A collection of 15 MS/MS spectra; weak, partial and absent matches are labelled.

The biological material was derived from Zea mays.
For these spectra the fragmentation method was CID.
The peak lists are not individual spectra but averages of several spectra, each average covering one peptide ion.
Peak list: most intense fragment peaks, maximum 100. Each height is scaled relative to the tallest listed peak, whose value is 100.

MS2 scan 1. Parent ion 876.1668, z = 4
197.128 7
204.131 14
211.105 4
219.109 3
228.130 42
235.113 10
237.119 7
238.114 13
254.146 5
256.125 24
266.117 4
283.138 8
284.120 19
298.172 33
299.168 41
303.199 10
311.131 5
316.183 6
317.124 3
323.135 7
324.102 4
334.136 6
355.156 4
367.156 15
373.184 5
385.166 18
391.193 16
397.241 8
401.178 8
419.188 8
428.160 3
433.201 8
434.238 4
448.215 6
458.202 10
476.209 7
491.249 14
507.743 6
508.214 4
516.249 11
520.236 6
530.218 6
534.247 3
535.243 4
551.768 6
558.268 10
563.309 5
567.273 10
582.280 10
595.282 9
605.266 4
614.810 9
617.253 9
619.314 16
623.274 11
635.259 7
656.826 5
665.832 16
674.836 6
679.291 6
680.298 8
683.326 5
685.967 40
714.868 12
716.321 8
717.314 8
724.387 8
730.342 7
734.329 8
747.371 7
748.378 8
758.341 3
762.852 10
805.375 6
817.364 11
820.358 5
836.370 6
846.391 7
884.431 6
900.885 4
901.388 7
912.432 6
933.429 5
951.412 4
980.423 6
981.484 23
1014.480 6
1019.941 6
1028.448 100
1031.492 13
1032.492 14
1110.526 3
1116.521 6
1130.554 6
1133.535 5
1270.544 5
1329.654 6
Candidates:
1. LNAPGETYSVTLTVPGTYGFYC(+57.02)EPHQGAGMVGK, probability 99%
Elemental formula: C156H233N39O49S2
Share of listed intensity explained: 63%
Bonds covered: 22 of 32
Ion assignments: 197.13 int VP, 204.13 y2, 211.11 b2-NH3, 228.13 b2, 235.11 int PH, 238.11 int PGT-H2O, 254.15 int VPG, 256.13 int PGT, 266.12 int HQ, 283.14 int NAP, 284.12 int PGE, 298.17 int TVP, 299.17 b3, 303.20 y3, 311.13 int FY, 316.18 int TLT, 317.12 int GAGM, 324.10 int YC(+57.02), 355.16 int APGE, 385.17 int PGET, 419.19 int PGTY, 434.24 y4, 476.21 int PGTYG, 491.25 y5, 582.28 b6, 619.31 y7, 623.27 int PGTYGF, 635.26 int PGETYS, 683.33 b7, 685.97 y19^3, 717.31 y13^2, 730.34 y8-NH3, 747.37 y8, 846.39 b8, 884.43 y9, 900.89 y16^2, 901.39 y16^2 13C, 933.43 b9, 951.41 y17^2, 981.48 y10, 1014.48 b10-H2O, 1019.94 y19-NH3^2, 1028.45 y19^2, 1032.49 b10, 1110.53 y11, 1116.52 b11-NH3, 1133.54 b11, 1270.54 y12, 1329.65 b13-H2O

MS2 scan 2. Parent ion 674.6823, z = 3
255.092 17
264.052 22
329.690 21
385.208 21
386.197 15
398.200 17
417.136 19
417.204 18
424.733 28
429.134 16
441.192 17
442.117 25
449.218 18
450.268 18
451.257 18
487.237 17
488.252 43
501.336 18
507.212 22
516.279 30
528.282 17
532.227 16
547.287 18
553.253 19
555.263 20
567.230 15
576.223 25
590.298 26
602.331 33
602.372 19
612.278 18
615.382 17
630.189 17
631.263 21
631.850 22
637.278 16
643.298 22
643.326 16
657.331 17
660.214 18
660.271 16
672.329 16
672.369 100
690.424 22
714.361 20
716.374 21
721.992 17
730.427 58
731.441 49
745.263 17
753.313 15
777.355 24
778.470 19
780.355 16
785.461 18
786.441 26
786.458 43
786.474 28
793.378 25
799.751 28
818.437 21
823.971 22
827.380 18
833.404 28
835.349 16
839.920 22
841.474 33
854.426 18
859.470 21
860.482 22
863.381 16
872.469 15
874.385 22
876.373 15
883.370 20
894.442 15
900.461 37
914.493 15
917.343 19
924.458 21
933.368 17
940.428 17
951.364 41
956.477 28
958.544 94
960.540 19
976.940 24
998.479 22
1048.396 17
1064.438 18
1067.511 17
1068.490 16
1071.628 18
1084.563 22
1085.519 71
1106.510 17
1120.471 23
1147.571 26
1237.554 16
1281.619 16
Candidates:
1. LMQGLSYVSEELALANQR, probability 90%
Elemental formula: C87H144N24O29S
Share of listed intensity explained: 9%
Bonds covered: 5 of 17
Ion assignments: 488.25 y4, 672.37 y6, 785.46 y7, 793.38 b7, 914.49 y8, 1237.55 b11

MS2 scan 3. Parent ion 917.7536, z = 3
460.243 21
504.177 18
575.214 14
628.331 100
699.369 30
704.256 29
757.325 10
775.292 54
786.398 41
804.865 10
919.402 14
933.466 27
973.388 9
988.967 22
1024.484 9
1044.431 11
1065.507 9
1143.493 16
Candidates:
1. NC(+57.02)SAAAEAPTAVNQQSSMFSAPAPSTR, probability 90%
Elemental formula: C112H179N35O42S2
Share of listed intensity explained: 93%
Bonds covered: 12 of 26
Ion assignments: 460.24 y4, 504.18 b5, 575.21 b6, 628.33 y6, 699.37 y7, 704.26 b7, 775.29 b8, 786.40 y8, 804.87 y15^2, 933.47 y9, 973.39 b10, 988.97 y19^2, 1024.48 y20^2, 1044.43 b11, 1143.49 b12

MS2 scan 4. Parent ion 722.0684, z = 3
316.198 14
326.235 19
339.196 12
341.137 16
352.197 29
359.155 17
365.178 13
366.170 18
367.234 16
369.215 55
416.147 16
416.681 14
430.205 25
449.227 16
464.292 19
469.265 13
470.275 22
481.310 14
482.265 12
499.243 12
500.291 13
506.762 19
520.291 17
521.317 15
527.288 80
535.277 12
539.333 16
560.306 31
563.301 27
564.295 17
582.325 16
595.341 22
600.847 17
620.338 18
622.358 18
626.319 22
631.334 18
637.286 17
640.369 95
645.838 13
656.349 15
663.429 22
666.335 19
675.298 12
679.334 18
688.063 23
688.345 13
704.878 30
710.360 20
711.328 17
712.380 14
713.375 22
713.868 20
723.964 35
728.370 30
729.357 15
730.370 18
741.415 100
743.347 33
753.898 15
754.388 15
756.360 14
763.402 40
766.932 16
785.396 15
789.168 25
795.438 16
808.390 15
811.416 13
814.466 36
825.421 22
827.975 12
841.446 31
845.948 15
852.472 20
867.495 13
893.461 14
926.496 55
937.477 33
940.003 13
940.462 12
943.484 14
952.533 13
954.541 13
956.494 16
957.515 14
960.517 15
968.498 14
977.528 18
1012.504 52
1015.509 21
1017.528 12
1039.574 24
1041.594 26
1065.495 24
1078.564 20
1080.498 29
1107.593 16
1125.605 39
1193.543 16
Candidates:
1. LGVC(+57.02)ANLLNGLINATLGTPPR, probability 99%
Elemental formula: C94H162N28O28S
Share of listed intensity explained: 36%
Bonds covered: 11 of 20
Ion assignments: 352.20 y3-NH3, 369.22 y3, 430.21 b4, 470.28 y4, 520.29 y10^2, 527.29 y5, 622.36 y6-H2O, 640.37 y6, 710.36 b7-H2O, 711.33 b7-NH3, 728.37 b7, 741.42 y7, 766.93 y15-NH3^2, 795.44 y8-NH3, 841.45 b8, 926.50 y9, 937.48 b9-H2O, 1012.50 b10, 1017.53 y20-NH3^2, 1039.57 y10, 1107.59 b11-H2O, 1125.61 b11

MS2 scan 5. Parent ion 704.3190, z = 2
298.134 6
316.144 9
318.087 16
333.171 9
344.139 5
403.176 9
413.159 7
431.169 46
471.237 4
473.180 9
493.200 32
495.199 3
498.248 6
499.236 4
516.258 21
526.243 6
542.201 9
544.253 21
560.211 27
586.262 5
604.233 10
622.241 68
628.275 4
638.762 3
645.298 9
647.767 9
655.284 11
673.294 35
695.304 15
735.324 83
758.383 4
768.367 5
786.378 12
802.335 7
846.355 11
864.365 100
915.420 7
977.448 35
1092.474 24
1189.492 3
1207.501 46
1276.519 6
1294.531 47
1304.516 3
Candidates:
1. LSDDLEIEC(+57.02)EGK, probability 65%
2. ISDDLEIEC(+57.02)EGK, probability 30%
Ion assignments for the first candidate: 298.13 b3-H2O, 316.14 b3, 318.09 int SDD, 333.17 y3, 344.14 int DDL, 403.18 a4, 413.16 b4-H2O, 431.17 b4, 471.24 int DLEI, 473.18 int DDLE, 493.20 y4, 516.26 a5, 526.24 b5-H2O, 544.25 b5, 604.23 y5-H2O, 622.24 y5, 638.76 y11-H2O^2, 645.30 a6, 647.77 y11^2, 655.28 b6-H2O, 673.29 b6, 695.30 p-H2O^2, 735.32 y6, 758.38 a7, 768.37 b7-H2O, 786.38 b7, 846.36 y7-H2O, 864.37 y7, 915.42 b8, 977.45 y8, 1092.47 y9, 1189.49 y10-H2O, 1207.50 y10, 1276.52 y11-H2O, 1294.53 y11

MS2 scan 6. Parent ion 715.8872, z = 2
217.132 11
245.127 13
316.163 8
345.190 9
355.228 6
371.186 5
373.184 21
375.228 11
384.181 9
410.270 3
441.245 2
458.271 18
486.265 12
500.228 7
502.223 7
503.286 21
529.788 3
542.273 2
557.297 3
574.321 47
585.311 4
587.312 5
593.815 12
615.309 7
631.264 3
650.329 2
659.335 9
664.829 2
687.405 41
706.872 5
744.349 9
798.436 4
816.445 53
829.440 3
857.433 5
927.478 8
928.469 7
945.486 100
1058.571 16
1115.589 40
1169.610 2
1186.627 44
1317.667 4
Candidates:
1. LMAGIEELAQSLR, probability 99%
Elemental formula: C61H107N17O20S
Share of listed intensity explained: 92%
Bonds covered: 10 of 12
Ion assignments: 217.13 a2, 245.13 b2, 316.16 b3, 345.19 a4, 371.19 int AGIE, 373.18 b4, 375.23 y3, 458.27 a5, 486.27 b5, 503.29 y4, 529.79 y9^2, 557.30 y5-NH3, 574.32 y5, 587.31 a6, 593.82 y11^2, 615.31 b6, 650.33 y12-H2O^2, 659.34 y12^2, 687.41 y6, 706.87 p-H2O^2, 744.35 b7, 798.44 y7-H2O, 816.45 y7, 829.44 a8, 857.43 b8, 927.48 y8-H2O, 928.47 b9, 945.49 y8, 1058.57 y9, 1115.59 y10, 1169.61 y11-NH3, 1186.63 y11, 1317.67 y12

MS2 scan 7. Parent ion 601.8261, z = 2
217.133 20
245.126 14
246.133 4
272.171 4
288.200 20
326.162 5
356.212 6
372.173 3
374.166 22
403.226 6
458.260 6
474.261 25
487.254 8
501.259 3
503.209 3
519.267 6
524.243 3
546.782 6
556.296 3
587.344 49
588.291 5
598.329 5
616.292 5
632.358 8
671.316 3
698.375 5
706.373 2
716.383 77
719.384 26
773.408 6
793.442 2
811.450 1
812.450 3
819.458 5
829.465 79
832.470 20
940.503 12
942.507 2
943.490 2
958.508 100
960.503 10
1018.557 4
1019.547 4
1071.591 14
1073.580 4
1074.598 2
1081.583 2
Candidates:
1. MLELELADLR, probability 99%
Elemental formula: C52H91N13O17S
Share of listed intensity explained: 77%
Bonds covered: 8 of 9
Ion assignments: 217.13 a2, 245.13 b2, 246.13 b2 13C, 288.20 y2, 356.21 int LEL, 372.17 int ELE, 374.17 b3, 403.23 y3, 474.26 y4, 487.25 b4, 587.34 y5, 588.29 a5, 616.29 b5, 698.38 y6-H2O, 716.38 y6, 811.45 y7-H2O, 812.45 y7-NH3, 829.47 y7, 940.50 y8-H2O, 958.51 y8, 1071.59 y9

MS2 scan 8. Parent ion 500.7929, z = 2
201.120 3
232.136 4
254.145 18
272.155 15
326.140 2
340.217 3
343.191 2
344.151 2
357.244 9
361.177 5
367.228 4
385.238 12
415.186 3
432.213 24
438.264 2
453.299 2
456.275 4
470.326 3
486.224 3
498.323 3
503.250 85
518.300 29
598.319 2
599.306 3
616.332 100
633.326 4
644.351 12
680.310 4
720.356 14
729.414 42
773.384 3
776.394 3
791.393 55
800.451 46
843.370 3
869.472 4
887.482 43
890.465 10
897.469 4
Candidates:
1. LSALLAAEGR, probability 99%
Elemental formula: C43H77N13O14
Share of listed intensity explained: 74%
Bonds covered: 8 of 9
Ion assignments: 201.12 b2, 232.14 y2, 254.15 b3-H2O, 272.16 b3, 344.15 y3-NH3, 357.24 a4, 361.18 y3, 367.23 b4-H2O, 385.24 b4, 415.19 y4-NH3, 432.21 y4, 470.33 a5, 486.22 y5-NH3, 498.32 b5, 503.25 y5, 598.32 y6-H2O, 599.31 y6-NH3, 616.33 y6, 729.41 y7, 800.45 y8, 869.47 y9-H2O, 887.48 y9

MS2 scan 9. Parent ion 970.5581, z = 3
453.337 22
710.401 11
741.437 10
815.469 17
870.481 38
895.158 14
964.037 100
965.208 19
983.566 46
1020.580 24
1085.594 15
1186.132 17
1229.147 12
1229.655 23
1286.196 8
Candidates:
1. LIIISSNEIPAEPISPAIEALILLHDK, probability 60%
Ion assignments: 453.34 b4, 710.40 y13^2, 741.44 b7, 815.47 y15^2, 870.48 b8, 895.16 y25^3, 964.04 y18^2, 983.57 b9, 1020.58 y19^2, 1229.15 y23^2, 1229.66 y23^2 13C

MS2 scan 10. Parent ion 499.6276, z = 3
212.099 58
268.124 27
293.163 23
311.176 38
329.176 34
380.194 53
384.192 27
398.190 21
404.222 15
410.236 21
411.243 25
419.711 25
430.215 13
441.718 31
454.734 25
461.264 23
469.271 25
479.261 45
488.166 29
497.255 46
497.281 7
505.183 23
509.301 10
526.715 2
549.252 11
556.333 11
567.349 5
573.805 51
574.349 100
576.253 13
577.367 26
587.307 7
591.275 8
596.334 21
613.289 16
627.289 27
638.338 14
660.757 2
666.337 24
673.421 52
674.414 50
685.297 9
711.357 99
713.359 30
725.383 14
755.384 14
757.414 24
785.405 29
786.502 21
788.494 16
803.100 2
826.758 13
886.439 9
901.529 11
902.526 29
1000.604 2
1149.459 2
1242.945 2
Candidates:
1. PNVSVVDLVINTVK, probability 99%
Elemental formula: C67H117N17O21
Share of listed intensity explained: 46%
Bonds covered: 9 of 13
Ion assignments: 212.10 b2, 293.16 b3-H2O, 311.18 b3, 329.18 int INT, 380.19 b4-H2O, 398.19 b4, 461.26 y4, 469.27 a5, 479.26 b5-H2O, 497.28 b5, 556.33 y5-H2O, 574.35 y5, 596.33 b6, 673.42 y6, 711.36 b7, 786.50 y7, 901.53 y8, 1000.60 y9

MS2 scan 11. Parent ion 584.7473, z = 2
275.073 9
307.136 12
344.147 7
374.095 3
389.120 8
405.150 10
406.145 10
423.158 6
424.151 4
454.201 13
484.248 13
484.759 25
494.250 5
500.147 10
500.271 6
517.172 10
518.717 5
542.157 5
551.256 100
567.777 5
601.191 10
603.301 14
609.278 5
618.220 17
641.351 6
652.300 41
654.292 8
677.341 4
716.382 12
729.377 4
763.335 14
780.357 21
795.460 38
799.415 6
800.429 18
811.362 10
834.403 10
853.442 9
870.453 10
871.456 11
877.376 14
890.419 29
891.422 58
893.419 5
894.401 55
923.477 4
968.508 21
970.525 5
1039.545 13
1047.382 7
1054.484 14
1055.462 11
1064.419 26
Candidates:
1. NC(+57.02)NQTPFC(+57.02)K, probability 99%
Elemental formula: C47H73N15O16S2
Share of listed intensity explained: 45%
Bonds covered: 6 of 8
Ion assignments: 275.07 b2, 307.14 y2, 344.15 int NQT, 389.12 b3, 405.15 int PFC(+57.02), 454.20 y3, 500.15 b4-NH3, 517.17 b4, 518.72 y8-H2O^2, 551.26 y4, 601.19 b5-NH3, 618.22 b5, 652.30 y5, 763.34 y6-NH3, 780.36 y6, 877.38 y7-NH3, 894.40 y7

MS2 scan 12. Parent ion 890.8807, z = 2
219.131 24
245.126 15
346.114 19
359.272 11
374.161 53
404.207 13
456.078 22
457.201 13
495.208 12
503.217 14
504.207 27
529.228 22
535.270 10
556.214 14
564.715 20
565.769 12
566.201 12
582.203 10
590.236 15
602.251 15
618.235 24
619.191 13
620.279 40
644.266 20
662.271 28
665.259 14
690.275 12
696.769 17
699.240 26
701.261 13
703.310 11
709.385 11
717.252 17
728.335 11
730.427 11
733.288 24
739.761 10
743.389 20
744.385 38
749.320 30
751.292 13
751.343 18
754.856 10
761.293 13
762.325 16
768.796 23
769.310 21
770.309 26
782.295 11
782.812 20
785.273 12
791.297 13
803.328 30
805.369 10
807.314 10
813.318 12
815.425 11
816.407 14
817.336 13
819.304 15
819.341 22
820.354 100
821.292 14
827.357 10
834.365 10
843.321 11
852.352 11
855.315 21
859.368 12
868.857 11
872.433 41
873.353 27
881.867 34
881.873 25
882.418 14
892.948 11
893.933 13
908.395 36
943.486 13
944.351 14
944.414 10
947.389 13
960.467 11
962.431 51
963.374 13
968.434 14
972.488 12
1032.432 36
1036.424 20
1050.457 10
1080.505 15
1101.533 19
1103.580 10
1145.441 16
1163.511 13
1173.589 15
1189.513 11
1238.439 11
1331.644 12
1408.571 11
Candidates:
1. MIEEDNSAAAETDGAEK, probability 99%
Elemental formula: C70H113N19O33S
Share of listed intensity explained: 31%
Bonds covered: 9 of 16
Ion assignments: 245.13 b2, 346.11 int ETD, 374.16 b3, 404.21 y4, 503.22 b4, 590.24 a5, 618.24 b5, 620.28 y6, 749.32 y7, 768.80 y15^2, 769.31 y15^2 13C, 803.33 y8-NH3, 819.30 b7, 820.35 y8, 881.87 p-H2O^2, 944.35 b9-NH3, 944.41 y10-H2O, 962.43 y10, 1032.43 b10, 1163.51 y12

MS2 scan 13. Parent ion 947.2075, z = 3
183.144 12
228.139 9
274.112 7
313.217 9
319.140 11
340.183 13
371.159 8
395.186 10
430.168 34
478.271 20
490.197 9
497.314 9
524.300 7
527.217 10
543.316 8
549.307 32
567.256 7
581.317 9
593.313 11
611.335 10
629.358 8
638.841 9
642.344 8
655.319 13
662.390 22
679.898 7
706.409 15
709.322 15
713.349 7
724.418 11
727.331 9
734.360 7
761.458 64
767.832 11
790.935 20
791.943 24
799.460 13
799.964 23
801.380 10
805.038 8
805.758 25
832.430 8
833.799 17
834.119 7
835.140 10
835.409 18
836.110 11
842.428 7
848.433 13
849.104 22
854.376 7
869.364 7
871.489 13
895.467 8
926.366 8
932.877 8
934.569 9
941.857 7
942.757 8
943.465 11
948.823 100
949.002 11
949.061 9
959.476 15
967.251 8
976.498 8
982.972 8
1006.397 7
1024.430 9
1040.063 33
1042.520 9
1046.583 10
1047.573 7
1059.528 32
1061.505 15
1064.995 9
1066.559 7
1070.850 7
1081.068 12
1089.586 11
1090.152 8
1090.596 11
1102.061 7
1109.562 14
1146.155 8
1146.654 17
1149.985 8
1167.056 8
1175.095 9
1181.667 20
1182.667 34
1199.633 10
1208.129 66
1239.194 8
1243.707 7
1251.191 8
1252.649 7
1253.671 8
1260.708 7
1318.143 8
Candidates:
1. NLLHALVPSWKPQLPVTTVLGLEEGK, probability 90%
Elemental formula: C132H215N33O36
Share of listed intensity explained: 27%
Bonds covered: 9 of 25
Ion assignments: 228.14 b2, 313.22 a3, 478.27 b4, 549.31 b5, 662.39 b6, 761.46 b7, 790.94 y15^2, 799.46 b14^2, 799.96 b14^2 13C, 833.80 y23^3, 834.12 y23^3 13C, 871.49 y24^3, 1040.06 y19^2, 1046.58 y10, 1047.57 y10 13C, 1081.07 y20-NH3^2, 1089.59 y20^2, 1146.16 y21^2, 1146.65 y21^2 13C, 1181.67 y22^2

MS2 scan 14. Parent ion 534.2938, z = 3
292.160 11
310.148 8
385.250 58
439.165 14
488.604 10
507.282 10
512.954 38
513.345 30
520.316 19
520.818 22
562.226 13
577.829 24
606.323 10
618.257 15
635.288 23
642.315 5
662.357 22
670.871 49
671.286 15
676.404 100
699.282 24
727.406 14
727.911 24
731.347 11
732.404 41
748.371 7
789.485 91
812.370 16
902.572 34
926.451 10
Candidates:
1. M(+15.99)LWDHIIYKPIR, probability 99%
Elemental formula: C76H117N19O17S
Share of listed intensity explained: 84%
Bonds covered: 9 of 11
Ion assignments: 292.16 int YK, 385.25 y3, 439.17 int WDH, 512.95 p-CH4SO^3, 513.35 y4, 520.32 y8^2, 520.82 y8^2 13C, 562.23 b4, 577.83 y9^2, 635.29 b5-CH4SO, 662.36 y10-NH3^2, 670.87 y10^2, 671.29 a5, 676.40 y5, 699.28 b5, 727.41 y11^2, 727.91 y11^2 13C, 748.37 b6-CH4SO, 789.49 y6, 812.37 b6, 902.57 y7

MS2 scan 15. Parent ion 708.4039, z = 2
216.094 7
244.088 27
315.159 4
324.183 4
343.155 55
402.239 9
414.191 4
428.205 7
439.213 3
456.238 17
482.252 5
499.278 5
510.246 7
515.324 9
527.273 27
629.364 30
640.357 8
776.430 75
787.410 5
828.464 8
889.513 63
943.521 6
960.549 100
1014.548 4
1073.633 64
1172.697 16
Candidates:
1. NEVIALFNLLNR, probability 99%
Elemental formula: C64H106N18O18
Share of listed intensity explained: 94%
Bonds covered: 8 of 11
Ion assignments: 216.09 a2, 244.09 b2, 315.16 a3, 343.16 b3, 402.24 y3, 439.21 b4-NH3, 456.24 b4, 499.28 a5, 510.25 b5-NH3, 515.32 y4, 527.27 b5, 629.36 y5, 640.36 b6, 776.43 y6, 889.51 y7, 943.52 y8-NH3, 960.55 y8, 1014.55 b9, 1073.63 y9, 1172.70 y10